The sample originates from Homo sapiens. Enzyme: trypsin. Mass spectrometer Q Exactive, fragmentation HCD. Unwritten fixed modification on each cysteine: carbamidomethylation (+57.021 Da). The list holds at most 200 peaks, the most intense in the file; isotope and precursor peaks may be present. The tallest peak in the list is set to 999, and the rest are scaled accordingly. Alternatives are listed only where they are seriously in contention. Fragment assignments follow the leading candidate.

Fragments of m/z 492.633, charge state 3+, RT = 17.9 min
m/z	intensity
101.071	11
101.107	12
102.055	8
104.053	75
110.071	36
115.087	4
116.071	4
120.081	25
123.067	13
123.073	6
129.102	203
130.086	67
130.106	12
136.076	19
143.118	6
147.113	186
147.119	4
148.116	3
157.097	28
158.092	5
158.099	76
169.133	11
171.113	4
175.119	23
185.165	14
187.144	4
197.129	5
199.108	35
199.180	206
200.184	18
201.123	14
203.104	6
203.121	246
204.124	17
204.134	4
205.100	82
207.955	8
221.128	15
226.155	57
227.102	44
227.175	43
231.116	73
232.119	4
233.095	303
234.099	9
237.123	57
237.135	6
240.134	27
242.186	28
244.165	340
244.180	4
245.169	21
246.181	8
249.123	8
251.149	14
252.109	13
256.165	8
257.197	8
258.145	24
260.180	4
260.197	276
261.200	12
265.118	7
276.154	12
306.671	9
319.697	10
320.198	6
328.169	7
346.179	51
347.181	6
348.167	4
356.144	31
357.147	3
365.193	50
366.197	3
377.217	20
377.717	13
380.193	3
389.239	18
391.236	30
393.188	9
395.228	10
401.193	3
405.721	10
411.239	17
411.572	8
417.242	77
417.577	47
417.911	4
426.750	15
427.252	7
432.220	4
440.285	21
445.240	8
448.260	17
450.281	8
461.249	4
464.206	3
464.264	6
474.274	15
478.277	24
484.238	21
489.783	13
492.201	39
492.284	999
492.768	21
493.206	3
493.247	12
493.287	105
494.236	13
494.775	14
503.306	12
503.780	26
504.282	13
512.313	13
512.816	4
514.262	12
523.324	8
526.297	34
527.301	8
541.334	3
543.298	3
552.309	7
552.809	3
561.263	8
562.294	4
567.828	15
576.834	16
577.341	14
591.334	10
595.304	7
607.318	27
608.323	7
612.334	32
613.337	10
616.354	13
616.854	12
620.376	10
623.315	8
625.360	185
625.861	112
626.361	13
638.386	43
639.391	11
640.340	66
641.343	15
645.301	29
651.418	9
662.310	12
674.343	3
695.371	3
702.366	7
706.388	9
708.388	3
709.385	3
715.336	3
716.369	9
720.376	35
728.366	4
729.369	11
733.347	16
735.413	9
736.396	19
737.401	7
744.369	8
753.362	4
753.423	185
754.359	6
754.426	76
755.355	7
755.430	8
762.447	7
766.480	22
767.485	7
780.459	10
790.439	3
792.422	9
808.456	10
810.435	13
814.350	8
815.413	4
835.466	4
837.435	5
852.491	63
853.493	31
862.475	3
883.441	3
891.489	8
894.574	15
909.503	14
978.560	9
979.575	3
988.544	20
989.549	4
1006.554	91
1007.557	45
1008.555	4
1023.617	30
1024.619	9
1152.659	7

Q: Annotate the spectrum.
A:
y1 147.113
y2 244.165
y4 440.285
y5 541.334
y6 638.386
y6(2+) 319.697
y7 766.480
y8 894.574
y9 1023.617
y9(2+) 512.313
y10 1152.659
y10(2+) 576.834
y11(2+) 625.360
y11(3+) 417.242
b2 227.175
y1-H2O 129.102
y1-NH3 130.086
y2-H2O 226.155
y5-H2O 523.324
y6-H2O 620.376
y9-H2O(2+) 503.306
y10-H2O(2+) 567.828
y11-H2O(2+) 616.354
b7-NH3(2+) 411.239
a2 199.180
internal PEE 356.144
internal PTPV 395.228
internal PEEK 484.238
internal PTPVP 492.284
internal PEEKK 612.334
internal PEEKKP 709.385
imm(K) 101.107
imm(E) 102.055
y1-H2O M+1 130.106
y1 M+1 148.116
a2 M+1 200.184
y2 M+1 245.169
y6(2+) M+1 320.198
internal PEE M+1 357.147
y11(3+) M+1 417.577
y11(3+) M+2 417.911
y9(2+) M+1 512.816
y10(2+) M+1 577.341
internal PEEKK M+1 613.337
y11-H2O(2+) M+1 616.854
y11(2+) M+1 625.861
y11(2+) M+2 626.361
y6 M+1 639.391
y7 M+1 767.485
y9 M+1 1024.619

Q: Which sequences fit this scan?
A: LIPEEKKPTPVPK (confidence 99%)